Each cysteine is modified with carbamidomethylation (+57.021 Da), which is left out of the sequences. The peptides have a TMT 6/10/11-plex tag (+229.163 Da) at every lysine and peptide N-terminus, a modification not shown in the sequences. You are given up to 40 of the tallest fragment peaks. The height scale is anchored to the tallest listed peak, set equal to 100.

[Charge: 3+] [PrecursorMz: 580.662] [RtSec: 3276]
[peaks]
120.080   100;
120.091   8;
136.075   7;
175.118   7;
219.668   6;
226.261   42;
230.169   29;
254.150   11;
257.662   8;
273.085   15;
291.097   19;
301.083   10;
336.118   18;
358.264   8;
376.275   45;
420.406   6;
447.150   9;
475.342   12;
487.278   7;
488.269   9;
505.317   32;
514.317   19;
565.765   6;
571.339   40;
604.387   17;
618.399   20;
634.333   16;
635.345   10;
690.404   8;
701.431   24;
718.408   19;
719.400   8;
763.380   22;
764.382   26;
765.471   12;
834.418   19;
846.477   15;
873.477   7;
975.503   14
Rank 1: GVQGFQEFLEK
Assignment confidence: 99%
Mods: only the fixed ones
Calculated mass: 1738.9660 Da
Share of listed intensity explained: 48%
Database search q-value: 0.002
Source protein: Constitutive coactivator of PPAR-gamma-like protein 2 (FAM120C, Q9NX05)
Protein positions: 2-12
Species: Homo sapiens
Precursor neutral mass: 1738.964 Da
Stretches of unproven order: G1-Q3, Q6-E7
Fragment ions: {"120.080": "Imm-F", "230.169": "cleaved tag", "358.264": "a2+", "376.275": "y1+", "505.317": "y2+", "514.317": "b3+", "571.339": "b4+", "618.399": "y3+", "718.408": "b5+", "765.471": "y4+", "975.503": "b7+"}

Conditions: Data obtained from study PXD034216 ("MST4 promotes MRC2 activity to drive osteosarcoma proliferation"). Taxon: Homo sapiens. Sample details: strain: SaOS-2; material: osteosarcoma cells; tmt mix: MST4 overexpression and empty vector control, three replicates each. The digesting enzyme was trypsin. Instrument: Orbitrap Fusion; fragmentation: HCD.